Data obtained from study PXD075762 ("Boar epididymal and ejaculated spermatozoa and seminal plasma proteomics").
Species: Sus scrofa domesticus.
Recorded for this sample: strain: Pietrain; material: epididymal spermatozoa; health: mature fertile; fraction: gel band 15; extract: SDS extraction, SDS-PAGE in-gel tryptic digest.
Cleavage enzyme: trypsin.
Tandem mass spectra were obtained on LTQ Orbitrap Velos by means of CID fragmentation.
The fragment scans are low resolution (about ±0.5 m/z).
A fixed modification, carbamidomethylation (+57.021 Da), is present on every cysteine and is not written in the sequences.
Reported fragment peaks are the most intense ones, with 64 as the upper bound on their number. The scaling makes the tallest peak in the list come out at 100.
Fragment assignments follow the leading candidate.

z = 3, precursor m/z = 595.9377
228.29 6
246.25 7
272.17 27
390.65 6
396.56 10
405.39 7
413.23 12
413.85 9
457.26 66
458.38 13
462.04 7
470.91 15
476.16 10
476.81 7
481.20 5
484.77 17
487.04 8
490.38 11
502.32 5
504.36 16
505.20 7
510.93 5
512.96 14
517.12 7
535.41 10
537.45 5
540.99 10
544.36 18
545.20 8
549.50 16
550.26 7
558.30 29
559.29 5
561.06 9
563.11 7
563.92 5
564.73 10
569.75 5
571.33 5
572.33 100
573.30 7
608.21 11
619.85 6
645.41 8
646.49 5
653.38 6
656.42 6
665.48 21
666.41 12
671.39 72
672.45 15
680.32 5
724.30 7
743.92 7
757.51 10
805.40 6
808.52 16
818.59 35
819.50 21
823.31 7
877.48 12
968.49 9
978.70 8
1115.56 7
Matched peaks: 272.17 is y2 +PR, 457.26 is y4 +GQ, 572.33 is y5 +D, 671.39 is y6 +V, 818.59 is y7 +F, 571.33 is y9^2+ +YC, 645.41 is b5, 808.52 is b6 +Y, 968.49 is b7 +C, 484.77 is b7^2+, 1115.56 is b8 +F, 558.30 is b8^2+, 608.21 is b9^2+ +V, 665.48 is b10^2+ +D, 653.38 is y6-H2O, 549.50 is b8-H2O^2+, 656.42 is b10-H2O^2+, 246.25 is a2, 458.38 is y4 isotope, 573.30 is y5 isotope, 672.45 is y6 isotope, 819.50 is y7 isotope
Plausible peptides: {"CIKENYCFVDGQPR": "firm, 99%"}
Modified residues: only the fixed ones; Formula: C76H116N22O24S2; Calculated mass: 1784.7974 Da; Precursor error: -3.4 ppm; Share of listed intensity explained: 59%; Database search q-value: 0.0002; Measured neutral mass: 1784.791 Da; Residues the ladder does not order: C1-N5, G11-Q12, P13-R14